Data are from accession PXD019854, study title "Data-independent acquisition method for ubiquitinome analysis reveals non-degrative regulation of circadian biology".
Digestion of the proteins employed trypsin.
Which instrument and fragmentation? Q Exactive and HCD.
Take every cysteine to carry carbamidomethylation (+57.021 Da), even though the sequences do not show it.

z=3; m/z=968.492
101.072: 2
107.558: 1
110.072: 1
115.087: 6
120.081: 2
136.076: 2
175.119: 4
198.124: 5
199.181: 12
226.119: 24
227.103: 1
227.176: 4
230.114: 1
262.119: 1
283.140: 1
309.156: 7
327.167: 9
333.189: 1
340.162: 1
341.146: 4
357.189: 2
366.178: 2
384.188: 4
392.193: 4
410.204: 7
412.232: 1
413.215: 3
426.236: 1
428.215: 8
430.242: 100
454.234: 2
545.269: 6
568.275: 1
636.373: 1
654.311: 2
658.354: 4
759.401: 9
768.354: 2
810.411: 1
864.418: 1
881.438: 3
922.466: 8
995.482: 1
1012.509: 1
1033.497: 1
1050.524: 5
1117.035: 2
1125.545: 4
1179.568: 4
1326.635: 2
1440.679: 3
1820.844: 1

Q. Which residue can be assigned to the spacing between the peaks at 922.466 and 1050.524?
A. Observed difference: 128.058. Matching residue: glutamine (Q). Residue mass: 128.059.

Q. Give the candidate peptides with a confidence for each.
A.
#1 LLPQTTPENINK[+114.0429]NFEQYTLDPGTR	secure, 99%

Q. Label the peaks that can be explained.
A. 175.119 is y1 +R, 333.189 is y3 +GT, 430.242 is y4 +P, 545.269 is y5 +D, 658.354 is y6 +L, 759.401 is y7 +T, 922.466 is y8 +Y, 1050.524 is y9 +Q, 1179.568 is y10 +E, 1326.635 is y11 +F, 1440.679 is y12 +N, 1125.545 is y18++, 227.176 is b2 +LL, 412.232 is y4-H2O, 413.215 is y4-NH3, 1033.497 is y9-NH3, 1117.035 is y18-NH3++, 636.373 is b6-H2O, 199.181 is a2, 198.124 is internal PQ-CO, 226.119 is internal PQ, 227.103 is internal PE, 230.114 is internal QT, 262.119 is internal NF, 309.156 is internal PQT-H2O, 327.167 is internal PQT, 341.146 is internal PEN, 357.189 is internal NK[+114.0429], 428.215 is internal PQTT, 454.234 is internal PENI, 568.275 is internal PENIN, 654.311 is internal PQTTPE, 810.411 is internal PENINK[+114.0429], 101.072 is imm. Q, 120.081 is imm. F, 136.076 is imm. Y

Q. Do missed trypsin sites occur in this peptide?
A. No missed sites.